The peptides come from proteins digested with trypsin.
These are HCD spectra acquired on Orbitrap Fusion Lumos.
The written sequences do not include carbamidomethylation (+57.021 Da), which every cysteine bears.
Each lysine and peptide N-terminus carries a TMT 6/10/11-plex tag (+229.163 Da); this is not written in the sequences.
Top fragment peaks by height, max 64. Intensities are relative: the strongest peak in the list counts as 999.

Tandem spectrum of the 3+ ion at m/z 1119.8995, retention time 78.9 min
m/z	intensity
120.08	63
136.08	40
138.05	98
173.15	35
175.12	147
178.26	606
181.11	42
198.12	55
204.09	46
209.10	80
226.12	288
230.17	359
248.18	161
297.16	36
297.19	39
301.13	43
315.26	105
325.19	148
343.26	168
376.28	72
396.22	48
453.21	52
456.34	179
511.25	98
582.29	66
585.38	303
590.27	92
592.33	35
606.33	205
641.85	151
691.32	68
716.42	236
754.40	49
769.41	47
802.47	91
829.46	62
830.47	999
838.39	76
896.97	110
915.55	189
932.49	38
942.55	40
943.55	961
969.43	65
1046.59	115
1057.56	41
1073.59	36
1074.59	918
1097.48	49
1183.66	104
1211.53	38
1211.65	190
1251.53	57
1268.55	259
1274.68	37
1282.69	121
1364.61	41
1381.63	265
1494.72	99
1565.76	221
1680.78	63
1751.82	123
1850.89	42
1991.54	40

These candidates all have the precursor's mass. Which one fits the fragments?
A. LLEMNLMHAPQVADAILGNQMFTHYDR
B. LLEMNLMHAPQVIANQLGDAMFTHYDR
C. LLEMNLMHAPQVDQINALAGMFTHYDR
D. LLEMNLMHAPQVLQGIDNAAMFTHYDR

A, i.e. LLEMNLMHAPQVADAILGNQMFTHYDR. In terms of matched b and y ions, the counts are 29 for A, 21 for B, 21 for C and 20 for D.

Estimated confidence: firm
Peak labels: 120.08: immonium F; 136.08: immonium Y; 175.12: y1; 181.11: int HA-CO; 198.12: int PQ-CO; 209.10: int HA; 226.12: int PQ; 230.17: tag ion; 297.16: int APQ; 301.13: int HY; 315.26: a1; 325.19: int PQV; 343.26: b1; 396.22: int APQV; 453.21: y3; 456.34: b2; 511.25: int PQVAD; 582.29: int PQVADA; 585.38: b3; 590.27: y4; 606.33: b8 2+; 641.85: b9 2+; 691.32: y5; 716.42: b4; 754.40: b11 2+; 802.47: a5; 830.47: b5; 838.39: y6; 896.97: b14 2+; 915.55: a6; 932.49: b15 2+; 943.55: b6; 969.43: y7; 1046.59: a7; 1057.56: b7-NH3; 1074.59: b7; 1097.48: y8; 1183.66: a8; 1211.53: y9; 1211.65: b8; 1251.53: y10-NH3; 1268.55: y10; 1282.69: b9; 1364.61: y11-NH3; 1381.63: y11; 1494.72: y12; 1565.76: y13; 1680.78: y14; 1751.82: y15; 1850.89: y16